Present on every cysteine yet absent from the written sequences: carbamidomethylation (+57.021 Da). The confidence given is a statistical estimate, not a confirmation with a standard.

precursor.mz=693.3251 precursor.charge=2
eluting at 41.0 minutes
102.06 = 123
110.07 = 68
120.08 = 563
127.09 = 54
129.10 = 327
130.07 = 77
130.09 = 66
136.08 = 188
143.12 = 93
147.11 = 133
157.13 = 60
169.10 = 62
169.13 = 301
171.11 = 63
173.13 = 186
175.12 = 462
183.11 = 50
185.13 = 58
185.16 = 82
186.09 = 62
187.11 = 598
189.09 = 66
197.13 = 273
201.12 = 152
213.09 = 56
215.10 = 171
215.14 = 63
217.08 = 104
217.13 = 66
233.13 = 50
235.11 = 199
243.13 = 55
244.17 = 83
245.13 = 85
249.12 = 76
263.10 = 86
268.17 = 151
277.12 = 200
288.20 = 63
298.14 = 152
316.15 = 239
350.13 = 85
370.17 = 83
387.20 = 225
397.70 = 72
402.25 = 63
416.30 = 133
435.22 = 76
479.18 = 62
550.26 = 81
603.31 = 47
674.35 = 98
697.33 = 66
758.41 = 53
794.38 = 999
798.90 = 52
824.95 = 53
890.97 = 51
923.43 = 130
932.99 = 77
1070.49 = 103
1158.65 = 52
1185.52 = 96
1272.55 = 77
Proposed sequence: LSDFEPFYPDR
Reliability: 0.99
Competing matches: none found
Mods: none
Molecular formula: C65H88N14O20
Calculated monoisotopic mass: 1384.6299 Da
Mass error: +4.1 ppm
Source protein: Signal recognition particle protein (ffh, L7VRK9)
Location: 279-289
Ions assigned:
102.06 = 123 <imm E>
110.07 = 68 <?>
120.08 = 563 <imm F>
127.09 = 54 <?>
129.10 = 327 <?>
130.07 = 77 <?>
130.09 = 66 <?>
136.08 = 188 <imm Y>
143.12 = 93 <?>
147.11 = 133 <?>
157.13 = 60 <?>
169.10 = 62 <?>
169.13 = 301 <?>
171.11 = 63 <?>
173.13 = 186 <a2>
175.12 = 462 <y1>
183.11 = 50 <b2-H2O>
185.13 = 58 <?>
185.16 = 82 <?>
186.09 = 62 <?>
187.11 = 598 <?>
189.09 = 66 <?>
197.13 = 273 <?>
201.12 = 152 <b2>
213.09 = 56 <int. PD>
215.10 = 171 <?>
215.14 = 63 <?>
217.08 = 104 <?>
217.13 = 66 <int. PF-CO>
233.13 = 50 <?>
235.11 = 199 <int. DF-CO>
243.13 = 55 <?>
244.17 = 83 <?>
245.13 = 85 <int. PF>
249.12 = 76 <int. FE-CO>
263.10 = 86 <int. DF>
268.17 = 151 <?>
277.12 = 200 <int. FE>
288.20 = 63 <?>
298.14 = 152 <b3-H2O>
316.15 = 239 <b3>
350.13 = 85 <int. SDF>
370.17 = 83 <y3-NH3>
387.20 = 225 <y3>
397.70 = 72 <y6(2+)>
402.25 = 63 <?>
416.30 = 133 <?>
435.22 = 76 <?>
479.18 = 62 <int. SDFE>
550.26 = 81 <y4>
603.31 = 47 <?>
674.35 = 98 <?>
697.33 = 66 <y5>
758.41 = 53 <?>
794.38 = 999 <y6>
798.90 = 52 <?>
824.95 = 53 <?>
890.97 = 51 <?>
923.43 = 130 <y7>
932.99 = 77 <?>
1070.49 = 103 <y8>
1158.65 = 52 <?>
1185.52 = 96 <y9>
1272.55 = 77 <y10>

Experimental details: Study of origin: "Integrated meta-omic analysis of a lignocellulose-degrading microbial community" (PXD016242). Recorded for this sample: organism: SEM1b microbial consortium (Ruminiclostridium thermocellum, Coprothermobacter proteolyticus, Methanothermobacter thermautotrophicus and others); material: cells from culture; medium: spruce cellulose medium; time: 23 h. Enzyme: trypsin. The spectra come from Q Exactive, and fragmentation was by HCD.